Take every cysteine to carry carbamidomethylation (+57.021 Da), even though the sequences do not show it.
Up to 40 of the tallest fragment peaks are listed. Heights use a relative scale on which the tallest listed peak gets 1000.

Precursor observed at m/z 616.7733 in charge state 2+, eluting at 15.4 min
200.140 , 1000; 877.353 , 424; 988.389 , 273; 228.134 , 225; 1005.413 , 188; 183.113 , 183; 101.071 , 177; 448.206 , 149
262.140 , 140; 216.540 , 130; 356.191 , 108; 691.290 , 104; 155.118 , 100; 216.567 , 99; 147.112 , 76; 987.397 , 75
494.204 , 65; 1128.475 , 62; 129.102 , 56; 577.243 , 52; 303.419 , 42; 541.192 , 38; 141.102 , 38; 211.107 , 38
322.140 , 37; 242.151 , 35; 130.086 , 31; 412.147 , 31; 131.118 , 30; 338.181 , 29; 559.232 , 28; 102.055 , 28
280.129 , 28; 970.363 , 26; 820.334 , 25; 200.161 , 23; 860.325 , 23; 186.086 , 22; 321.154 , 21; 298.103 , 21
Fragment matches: [(101.071, "immonium Q"), (102.055, "immonium E"), (129.102, "y1-18"), (130.086, "y1-17"), (147.112, "y1"), (186.086, "internal-QG"), (200.140, "a2"), (211.107, "b2-17"), (228.134, "b2"), (242.151, "internal-LQ"), (262.140, "y2"), (338.181, "b3-18"), (356.191, "b3"), (448.206, "y4"), (494.204, "y9-18(2+)"), (559.232, "y5-18"), (577.243, "y5"), (691.290, "y6"), (820.334, "y7"), (860.325, "y8-17"), (877.353, "y8"), (987.397, "y9-18"), (988.389, "y9-17"), (1005.413, "y9")]
Best candidate: NLQGENEGEDK (99%)
PTMs: none
Elemental formula: C48H77N15O23
Monoisotopic mass: 1231.5317 Da
Precursor mass error: +0.3 ppm
Share of listed intensity explained: 79%
Observed mass: 1231.532 Da

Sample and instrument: The digest was prepared with trypsin. Ion dissociation was performed by HCD.